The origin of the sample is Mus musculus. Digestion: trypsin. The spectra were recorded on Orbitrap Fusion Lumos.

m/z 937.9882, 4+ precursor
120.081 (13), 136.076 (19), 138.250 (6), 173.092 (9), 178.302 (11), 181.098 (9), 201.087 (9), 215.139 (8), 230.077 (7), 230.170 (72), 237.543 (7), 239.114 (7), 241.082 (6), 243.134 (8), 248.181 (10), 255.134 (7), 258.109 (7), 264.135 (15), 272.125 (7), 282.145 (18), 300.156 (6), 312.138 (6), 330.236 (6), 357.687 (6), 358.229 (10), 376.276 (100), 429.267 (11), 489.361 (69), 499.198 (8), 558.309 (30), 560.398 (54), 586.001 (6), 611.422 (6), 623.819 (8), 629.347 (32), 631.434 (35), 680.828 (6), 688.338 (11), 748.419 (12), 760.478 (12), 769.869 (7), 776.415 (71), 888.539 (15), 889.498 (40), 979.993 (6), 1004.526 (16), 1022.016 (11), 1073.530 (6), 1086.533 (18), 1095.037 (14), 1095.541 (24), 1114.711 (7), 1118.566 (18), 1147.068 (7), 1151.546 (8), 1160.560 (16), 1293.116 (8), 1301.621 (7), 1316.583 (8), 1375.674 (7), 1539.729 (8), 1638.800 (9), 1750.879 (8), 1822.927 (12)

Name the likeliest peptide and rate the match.
(+229.16)-QAEAFLN(+0.98)NQEYVLAHTEMPTTLEGAEAAIK(+229.16) (high)

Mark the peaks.
120.081 is imm F | 136.076 is imm Y | 173.092 is int(AE-CO) | 201.087 is int(AE) | 215.139 is int(TL) | 230.077 is int(N(+0.98)N) | 230.170 is whole tag | 239.114 is int(HT) | 243.134 is int(LE) | 258.109 is int(QE) | 272.125 is int(AEA) | 282.145 is int(PTT-H2O) | 300.156 is int(PTT) | 330.236 is a1 | 358.229 is b1 | 376.276 is y1 | 429.267 is b2 | 489.361 is y2 | 499.198 is int(HTEM) | 558.309 is b3 | 560.398 is y3 | 629.347 is b4 | 631.434 is y4 | 748.419 is a5 | 760.478 is y5 | 776.415 is b5 | 888.539 is y7 | 889.498 is b6 | 979.993 is b15++ | 1004.526 is b7 | 1086.533 is b17-NH3++ | 1095.037 is b17++ | 1095.541 is b17++ isotope | 1118.566 is b8 | 1151.546 is b18-H2O++ | 1160.560 is b18++ | 1301.621 is b21-NH3++ | 1375.674 is b10 | 1750.879 is b13

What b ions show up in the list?
b1, b2, b3, b4, b5, b6, b7, b8, b10, b13, b15, b17 and b18.

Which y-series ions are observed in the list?
y1, y2, y3, y4, y5 and y7.

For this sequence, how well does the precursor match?
By calculation the m/z is 937.9841, which means an error of +4.4 ppm.

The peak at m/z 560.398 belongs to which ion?
The m/z 560.398 peak is y3, meaning the last 3 residues (AIK), charge 1+.